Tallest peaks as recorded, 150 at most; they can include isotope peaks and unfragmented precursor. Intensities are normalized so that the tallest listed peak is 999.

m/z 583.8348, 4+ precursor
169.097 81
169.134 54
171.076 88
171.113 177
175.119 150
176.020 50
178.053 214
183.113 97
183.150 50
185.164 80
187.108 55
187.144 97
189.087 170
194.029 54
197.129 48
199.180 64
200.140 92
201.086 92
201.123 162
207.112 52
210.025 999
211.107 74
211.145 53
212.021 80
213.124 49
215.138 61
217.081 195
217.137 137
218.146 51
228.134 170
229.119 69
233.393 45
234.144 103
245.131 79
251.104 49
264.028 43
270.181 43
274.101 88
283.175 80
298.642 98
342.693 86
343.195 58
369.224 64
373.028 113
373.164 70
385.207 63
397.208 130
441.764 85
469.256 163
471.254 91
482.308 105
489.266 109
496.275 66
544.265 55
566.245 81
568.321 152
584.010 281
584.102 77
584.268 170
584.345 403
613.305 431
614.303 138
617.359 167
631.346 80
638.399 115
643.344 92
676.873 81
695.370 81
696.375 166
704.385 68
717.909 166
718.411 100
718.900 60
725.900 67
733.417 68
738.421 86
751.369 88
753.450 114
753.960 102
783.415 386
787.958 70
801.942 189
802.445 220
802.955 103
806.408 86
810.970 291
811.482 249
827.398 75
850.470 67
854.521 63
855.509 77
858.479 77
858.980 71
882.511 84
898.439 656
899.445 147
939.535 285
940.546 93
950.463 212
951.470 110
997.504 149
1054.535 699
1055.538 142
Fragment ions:
489.266: y4+
617.359: y5+
810.970: y15++
189.087: b2+
613.305: b6+
827.398: b8+
898.439: b9+
801.942: b16++
858.479: b17++
696.375: b20+++
471.254: y4-H2O+
171.076: b2-H2O+
298.642: b6-NH3++
614.303: b6+ 13C
802.445: b16++ 13C
858.980: b17++ 13C
899.445: b9+ 13C
What it could be:
- STRGPNVN[+0.9840]AAVRPLPALKENVK (90%)
Modified residues: deamidation on N8; Formula: C101H174N32O31; Theoretical neutral mass: 2331.3023 Da; Mass error: +3.3 ppm; Matched intensity: 23%; Observed mass: 2331.310 Da; Residues whose order the peaks leave open: S1-T2, R3-N6, A10-A16, E19-N20, V21-K22

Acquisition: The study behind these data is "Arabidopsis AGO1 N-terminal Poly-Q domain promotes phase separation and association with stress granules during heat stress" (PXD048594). organism=Arabidopsis thaliana. Conditions of this sample: material: seedlings, GFP immunoprecipitate. Digestion was done with trypsin. The instrument in this experiment was Q Exactive Plus.